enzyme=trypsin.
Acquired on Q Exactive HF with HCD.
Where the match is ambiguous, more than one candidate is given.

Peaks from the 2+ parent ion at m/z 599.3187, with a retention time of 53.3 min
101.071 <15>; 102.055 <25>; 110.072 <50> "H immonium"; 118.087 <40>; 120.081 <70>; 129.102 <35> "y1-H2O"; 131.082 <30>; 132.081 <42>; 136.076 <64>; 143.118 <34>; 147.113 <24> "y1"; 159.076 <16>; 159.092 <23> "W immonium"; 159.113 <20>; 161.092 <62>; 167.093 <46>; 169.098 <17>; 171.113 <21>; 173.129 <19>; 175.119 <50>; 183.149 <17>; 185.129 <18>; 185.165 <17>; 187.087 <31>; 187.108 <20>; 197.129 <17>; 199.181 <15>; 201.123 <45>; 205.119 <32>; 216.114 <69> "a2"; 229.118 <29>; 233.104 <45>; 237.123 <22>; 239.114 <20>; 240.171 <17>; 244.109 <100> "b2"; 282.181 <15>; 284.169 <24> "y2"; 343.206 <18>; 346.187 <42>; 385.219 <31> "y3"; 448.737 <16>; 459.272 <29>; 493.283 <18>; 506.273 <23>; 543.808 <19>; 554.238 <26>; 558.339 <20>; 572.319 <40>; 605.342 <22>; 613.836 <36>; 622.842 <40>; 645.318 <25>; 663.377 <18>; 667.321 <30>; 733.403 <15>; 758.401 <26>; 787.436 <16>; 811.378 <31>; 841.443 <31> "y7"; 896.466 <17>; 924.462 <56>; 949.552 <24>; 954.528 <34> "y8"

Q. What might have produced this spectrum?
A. GWLDDLITHK - very high, 98%

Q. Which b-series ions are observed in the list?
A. b2.

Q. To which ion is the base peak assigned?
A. m/z 244.109, ion b2, the first 2 residues (GW), charge 1+.

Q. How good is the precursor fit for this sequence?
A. Error in ppm: +3.2 (calculated m/z 599.3168).